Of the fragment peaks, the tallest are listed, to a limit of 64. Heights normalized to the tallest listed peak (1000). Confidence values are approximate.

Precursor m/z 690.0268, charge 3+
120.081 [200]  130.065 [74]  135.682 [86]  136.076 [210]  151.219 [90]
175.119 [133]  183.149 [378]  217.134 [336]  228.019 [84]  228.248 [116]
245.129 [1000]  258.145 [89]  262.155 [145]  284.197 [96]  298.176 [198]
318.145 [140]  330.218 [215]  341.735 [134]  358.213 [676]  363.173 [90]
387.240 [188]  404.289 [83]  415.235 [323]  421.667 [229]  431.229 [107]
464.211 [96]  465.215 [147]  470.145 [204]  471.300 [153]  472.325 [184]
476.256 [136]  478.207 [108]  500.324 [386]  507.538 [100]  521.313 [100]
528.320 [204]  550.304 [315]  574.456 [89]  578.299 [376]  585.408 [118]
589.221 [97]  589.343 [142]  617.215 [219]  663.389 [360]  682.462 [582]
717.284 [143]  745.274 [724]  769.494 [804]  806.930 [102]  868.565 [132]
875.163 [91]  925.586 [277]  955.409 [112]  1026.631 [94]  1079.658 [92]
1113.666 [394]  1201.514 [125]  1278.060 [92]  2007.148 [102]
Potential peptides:
#1 C[+57.0215]DH[+57.0215]FQPISTGVSPLALIR - 0.40
#2 C[+57.0215]D[+57.0215]HFQPISTGVSPLALIR - 0.20
#3 [+57.0215]-C[+57.0215]DHFQPISTGVSPLALIR - 0.15
Neutral mass: 2067.059 Da
Assigned peaks, taking the likeliest candidate:
120.081 imm(F)
175.119 y1
258.145 TGV internal
298.176 PIS internal
341.735 y6^2
421.667 b6^2
470.145 b3
472.325 y4
478.207 b7^2
585.408 y5
589.221 a4
617.215 b4
682.462 y6
745.274 b5
769.494 y7
868.565 y8
925.586 y9
955.409 b7
1026.631 y10
1113.666 y11

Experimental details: Peptides were generated by digestion with trypsin. Spectra from Q Exactive.